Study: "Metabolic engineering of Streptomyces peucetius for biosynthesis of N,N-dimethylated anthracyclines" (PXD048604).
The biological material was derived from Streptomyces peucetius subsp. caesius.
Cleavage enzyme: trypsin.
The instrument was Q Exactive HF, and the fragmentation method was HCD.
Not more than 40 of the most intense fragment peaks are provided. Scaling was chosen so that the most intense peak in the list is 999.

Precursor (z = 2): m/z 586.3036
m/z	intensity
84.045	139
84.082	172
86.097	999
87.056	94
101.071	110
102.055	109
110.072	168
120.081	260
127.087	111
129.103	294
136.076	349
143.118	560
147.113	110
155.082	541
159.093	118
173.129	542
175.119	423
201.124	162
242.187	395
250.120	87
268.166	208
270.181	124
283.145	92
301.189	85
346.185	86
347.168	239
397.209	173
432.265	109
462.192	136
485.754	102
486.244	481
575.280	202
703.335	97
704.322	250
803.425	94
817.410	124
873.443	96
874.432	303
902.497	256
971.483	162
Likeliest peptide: SLPGLEIDGN(+0.98)R (98%)
PTMs: deamidation on N10; Chemical formula: C49H82N14O19; Precursor mass error: +3.9 ppm; Cleavages seen: 8 of 10; Protein match: Dihydrolipoyl dehydrogenase (lpdA, A0ABY6I409); Species: Streptomyces peucetius; Observed mass: 1170.593 Da
Assignments:
84.045	immonium E-18
86.097	immonium L/I
102.055	immonium E
127.087	internal PG-28
155.082	internal PG
173.129	a(2)
175.119	y(1)
201.124	b(2)
268.166	internal LPG
270.181	a(3)
347.168	y(3)
397.209	internal PGLE
462.192	y(4)
486.244	y(9)(2+)
575.280	y(5)
704.322	y(6)
817.410	y(7)
874.432	y(8)
971.483	y(9)